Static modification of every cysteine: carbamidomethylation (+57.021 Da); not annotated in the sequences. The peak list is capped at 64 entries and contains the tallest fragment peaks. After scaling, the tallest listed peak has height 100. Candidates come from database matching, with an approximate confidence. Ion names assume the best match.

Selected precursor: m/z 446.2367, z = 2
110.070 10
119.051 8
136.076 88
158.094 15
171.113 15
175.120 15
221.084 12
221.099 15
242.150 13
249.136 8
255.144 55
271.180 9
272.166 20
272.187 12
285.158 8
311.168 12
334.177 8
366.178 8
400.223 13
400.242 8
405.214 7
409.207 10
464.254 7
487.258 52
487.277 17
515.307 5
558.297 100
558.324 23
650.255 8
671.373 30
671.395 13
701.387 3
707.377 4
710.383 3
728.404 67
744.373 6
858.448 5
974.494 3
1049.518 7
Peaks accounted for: y1 +R (175.120), y2 +P (272.166), y3 +Q (400.223), y4 +S (487.258), y5 +A (558.297), y6 +L (671.373), y7 +G (728.404), b3 +YGL (334.177), b4 +A (405.214), y1-NH3 (158.094), y2-NH3 (255.144), y7-H2O (710.383), internal-GL (171.113), internal-GLA (242.150), imm(Y) (136.076)
First choice: YGLASQPR
Certainty: high, 99%
Could also be: nothing close
Modified residues: none | Calculated monoisotopic mass: 890.4610 Da | Intensity explained: 69% | Bonds covered: 7 of 7 | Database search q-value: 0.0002 | Protein match: Elongator complex protein 3 (Elp3, Q9CZX0) | Location: 49-56 | Measured neutral mass: 890.459 Da | Order not fixed by the main ion series: none

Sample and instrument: Sample organism: Mus musculus. The study seeks interaction partners of the testis serine protease PRSS37. GFP immunoprecipitations from testis lysates of PRSS37-EGFP knock-in heterozygous mice (three) were compared with those from pAcr-EGFP transgenic mice (three), which served as negative controls for nonspecific binding to anti-GFP beads. Recorded for this sample: material: testis; genotype: pAcr-EGFP transgenic; extract: anti-GFP immunoprecipitation. The digestion used trypsin. What were the spectra measured on? TripleTOF 5600.